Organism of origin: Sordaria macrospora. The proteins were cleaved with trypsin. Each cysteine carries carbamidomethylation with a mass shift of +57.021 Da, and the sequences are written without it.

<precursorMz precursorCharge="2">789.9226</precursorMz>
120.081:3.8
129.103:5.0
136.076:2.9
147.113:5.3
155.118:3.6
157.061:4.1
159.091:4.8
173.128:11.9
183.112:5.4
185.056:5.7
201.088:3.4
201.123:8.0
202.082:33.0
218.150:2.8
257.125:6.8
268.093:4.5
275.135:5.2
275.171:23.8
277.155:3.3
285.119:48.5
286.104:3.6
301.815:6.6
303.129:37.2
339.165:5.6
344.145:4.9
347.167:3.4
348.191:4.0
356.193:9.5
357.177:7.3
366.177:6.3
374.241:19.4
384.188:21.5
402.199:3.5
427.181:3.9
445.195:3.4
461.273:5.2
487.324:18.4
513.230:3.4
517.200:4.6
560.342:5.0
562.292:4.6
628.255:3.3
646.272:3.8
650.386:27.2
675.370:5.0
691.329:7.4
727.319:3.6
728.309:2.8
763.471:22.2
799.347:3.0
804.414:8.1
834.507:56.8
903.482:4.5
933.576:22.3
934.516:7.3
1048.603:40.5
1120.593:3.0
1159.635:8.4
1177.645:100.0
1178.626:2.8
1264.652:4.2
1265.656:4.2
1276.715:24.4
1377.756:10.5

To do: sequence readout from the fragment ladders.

The precursor ion at m/z 789.9226 carries charge 2+, so its neutral mass is 1577.831 Da.

Beginning at water plus a proton (19.018), read the y ions from the C-terminus:
y1 147.113: +128.095 = K
y2 218.150: +71.037 = A
y3 275.171: +57.021 = G
y4 374.241: +99.070 = V
y5 487.324: +113.083 = L/I
y6 650.386: +163.062 = Y
y7 763.471: +113.085 = L/I
y8 834.507: +71.036 = A
y9 933.576: +99.069 = V
y10 1048.603: +115.027 = D
y11 1177.645: +129.042 = E
y12 1276.715: +99.070 = V
y13 1377.756: +101.041 = T
Last y ion to whole peptide (MH+): 201.08 = a gap that may be N + S (this step gives no order)

b series | from N-terminus | start H+ (1.007):
b2 202.082: +201.075 = a gap that may be N + S (this step gives no order)
b3 303.129: +101.047 = T
b4 402.199: +99.070 = V
b6 646.272: +244.073 = a gap that may be D + E, or M(+15.99) + P (this step gives no order)

Reading, N- to C-terminus: [201.075 Da]TVEDVALYLVGAK (unresolved stretches are given as masses). L = Leu or Ile.

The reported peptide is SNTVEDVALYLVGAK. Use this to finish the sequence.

201.075: SN, 201.075 by calculation
Peptide mass: 1577.830 Da (calculated).

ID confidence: 99%
Matched peaks:
y1-H2O	129.103
imm. Y	136.076
y1	147.113
b2-NH3	185.056
y2-NH3	201.123
b2	202.082
y2	218.150
a3	275.135
y3	275.171
internal-LY	277.155
b3-H2O	285.119
b3-NH3	286.104
b3	303.129
internal-VED	344.145
internal-ALY	348.191
y4	374.241
b4-H2O	384.188
b4	402.199
internal-TVED	445.195
internal-ALYL	461.273
y5	487.324
b5-H2O	513.230
b6-H2O	628.255
b6	646.272
y6	650.386
b7-H2O	727.319
b7-NH3	728.309
y7	763.471
b8-NH3	799.347
y8	834.507
y9	933.576
y10	1048.603
y11-H2O	1159.635
y11	1177.645
y12	1276.715
y13	1377.756